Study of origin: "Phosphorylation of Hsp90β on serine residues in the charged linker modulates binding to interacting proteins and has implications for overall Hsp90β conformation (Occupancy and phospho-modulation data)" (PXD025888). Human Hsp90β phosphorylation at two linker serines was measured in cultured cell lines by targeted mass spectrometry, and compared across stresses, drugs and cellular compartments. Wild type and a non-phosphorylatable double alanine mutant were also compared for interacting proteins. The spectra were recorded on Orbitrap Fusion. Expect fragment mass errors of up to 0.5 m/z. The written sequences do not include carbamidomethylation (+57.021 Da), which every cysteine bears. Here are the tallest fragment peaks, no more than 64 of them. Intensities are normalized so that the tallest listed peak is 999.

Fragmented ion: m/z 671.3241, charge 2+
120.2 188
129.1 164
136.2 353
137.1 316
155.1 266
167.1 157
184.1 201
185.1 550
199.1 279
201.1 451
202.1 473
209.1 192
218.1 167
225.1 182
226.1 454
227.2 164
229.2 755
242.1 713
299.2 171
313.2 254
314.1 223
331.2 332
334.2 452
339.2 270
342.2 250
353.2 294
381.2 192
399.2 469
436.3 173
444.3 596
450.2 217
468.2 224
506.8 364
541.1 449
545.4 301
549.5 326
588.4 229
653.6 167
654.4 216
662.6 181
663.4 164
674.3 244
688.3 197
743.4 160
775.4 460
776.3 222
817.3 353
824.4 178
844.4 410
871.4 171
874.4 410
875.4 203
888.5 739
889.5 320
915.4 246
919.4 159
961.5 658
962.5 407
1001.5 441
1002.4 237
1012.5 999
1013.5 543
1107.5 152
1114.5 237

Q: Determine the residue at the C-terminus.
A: Arginine, written R.

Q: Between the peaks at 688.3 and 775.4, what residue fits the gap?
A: They sit 87.1 apart, and that matches serine (S) (residue mass 87.0).

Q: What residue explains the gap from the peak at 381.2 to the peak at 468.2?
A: Spacing 87.0 -> serine (S), residue mass 87.0.

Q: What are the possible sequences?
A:
1) GSVHSVSFSPDGR(+10), 99%

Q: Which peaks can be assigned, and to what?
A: 120.2 [imm. F], 167.1 [y1-H2O], 185.1 [y1], 225.1 [y2-NH3], 226.1 [b3-H2O], 242.1 [y2], 339.2 [y3-H2O], 353.2 [a4], 381.2 [b4], 450.2 [b5-H2O], 468.2 [b5], 654.4 [b7], 662.6 [precursor-H2O^2+], 688.3 [y6], 775.4 [y7], 776.3 [y7 13C], 874.4 [y8], 875.4 [y8 13C], 888.5 [b9], 889.5 [b9 13C], 961.5 [y9], 962.5 [y9 13C]

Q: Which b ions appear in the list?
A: b4, b5, b7 and b9.